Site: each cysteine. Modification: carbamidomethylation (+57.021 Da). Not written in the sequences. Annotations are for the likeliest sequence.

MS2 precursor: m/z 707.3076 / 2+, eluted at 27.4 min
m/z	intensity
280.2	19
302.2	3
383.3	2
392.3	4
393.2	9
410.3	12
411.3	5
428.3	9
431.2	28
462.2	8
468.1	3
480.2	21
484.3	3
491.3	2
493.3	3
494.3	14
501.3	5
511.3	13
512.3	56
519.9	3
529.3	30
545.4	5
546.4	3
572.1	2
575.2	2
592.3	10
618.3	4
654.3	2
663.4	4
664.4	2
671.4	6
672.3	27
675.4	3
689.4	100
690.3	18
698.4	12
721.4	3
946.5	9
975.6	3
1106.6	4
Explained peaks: a2 (280.2), b3 (468.1), y4-NH3 (484.3), y4 (501.3), b5-H2O (675.4), precursor-H2O^2 (698.4), y6 (721.4), y8 (946.5), y9 (1106.6)
Potential peptides:
- CM[Oxidation]CPQGYQVVR (0.85)
Precursor error: +0.5 ppm; Share of listed intensity explained: 13%; Backbone bonds with an ion: 4 of 10; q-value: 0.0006; Protein: EGF-containing fibulin-like extracellular matrix protein 1 (EFEMP1, Q12805); Location: 318-328; Species: Homo sapiens; Order not fixed by the main ion series: C1-M2, P4-Q5, G6-Y7, Q8-R11

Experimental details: The sample comes from Homo sapiens. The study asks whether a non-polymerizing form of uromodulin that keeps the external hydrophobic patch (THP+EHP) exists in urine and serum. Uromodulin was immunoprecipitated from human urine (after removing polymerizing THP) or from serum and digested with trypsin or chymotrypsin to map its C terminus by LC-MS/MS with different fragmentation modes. Peptides were generated by digestion with trypsin. Fragmentation | CID. Fragment tolerance: 0.5 m/z.